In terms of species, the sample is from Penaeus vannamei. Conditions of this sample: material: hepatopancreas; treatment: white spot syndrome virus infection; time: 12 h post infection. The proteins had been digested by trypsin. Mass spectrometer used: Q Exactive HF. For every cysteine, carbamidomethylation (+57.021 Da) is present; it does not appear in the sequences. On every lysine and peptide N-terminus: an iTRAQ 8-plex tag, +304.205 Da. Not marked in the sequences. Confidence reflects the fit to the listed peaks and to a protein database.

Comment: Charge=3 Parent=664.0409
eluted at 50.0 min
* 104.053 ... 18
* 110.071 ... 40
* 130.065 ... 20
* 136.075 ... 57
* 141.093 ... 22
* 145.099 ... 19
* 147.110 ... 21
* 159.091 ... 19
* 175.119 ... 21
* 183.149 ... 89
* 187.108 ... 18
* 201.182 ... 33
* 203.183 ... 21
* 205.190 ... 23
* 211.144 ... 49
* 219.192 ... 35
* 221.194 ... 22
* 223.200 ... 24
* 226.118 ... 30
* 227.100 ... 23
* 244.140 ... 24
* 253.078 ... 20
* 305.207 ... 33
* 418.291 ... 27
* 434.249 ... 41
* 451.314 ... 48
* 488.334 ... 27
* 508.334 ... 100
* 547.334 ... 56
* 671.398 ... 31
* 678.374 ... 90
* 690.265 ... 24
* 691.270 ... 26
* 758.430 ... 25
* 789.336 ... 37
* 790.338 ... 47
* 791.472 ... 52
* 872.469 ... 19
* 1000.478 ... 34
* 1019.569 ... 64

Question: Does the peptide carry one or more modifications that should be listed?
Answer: No, there is none to report.

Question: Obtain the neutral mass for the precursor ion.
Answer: Mass (neutral) 1989.101 Da, computed as (m/z − 1.00728) × 3.

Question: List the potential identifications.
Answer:
  EIMLLDVNSYGK [99%]

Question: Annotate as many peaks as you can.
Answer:
104.053 imm(M)
136.075 imm(Y)
305.207 whole tag
434.249 b1
451.314 y1
508.334 y2
547.334 b2
671.398 y3
678.374 b3
758.430 y4
872.469 y5
1019.569 b6